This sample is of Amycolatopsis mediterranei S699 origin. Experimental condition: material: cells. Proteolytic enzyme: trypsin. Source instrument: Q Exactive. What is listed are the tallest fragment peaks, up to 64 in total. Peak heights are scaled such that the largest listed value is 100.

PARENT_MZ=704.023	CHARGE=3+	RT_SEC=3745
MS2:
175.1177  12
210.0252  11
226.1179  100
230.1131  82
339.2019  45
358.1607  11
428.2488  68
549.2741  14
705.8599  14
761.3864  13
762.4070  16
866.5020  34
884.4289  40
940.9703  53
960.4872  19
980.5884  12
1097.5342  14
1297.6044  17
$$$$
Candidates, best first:
1) TQIDELLAEHAQGWTLER, probability 99%
Chemical formula: C92H144N26O31
Theoretical neutral mass: 2109.0491 Da
Bond coverage: 9 of 17
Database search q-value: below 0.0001
Source protein: Transcription antitermination protein NusB (nusB, A0A9R0U841)
Residues: 69-86
Observed mass: 2109.047 Da
Stretches of unproven order: T1-Q2, D4-E5, A8-E9, A11-Q12, G13-E17
Interpreted peaks: y1 175.1177, y6 761.3864, y8 960.4872, y9 1097.5342, y9++ 549.2741, y11 1297.6044, y12++ 705.8599, y13++ 762.4070, y15++ 884.4289, y16++ 940.9703, b2 230.1131, internal IDE 358.1607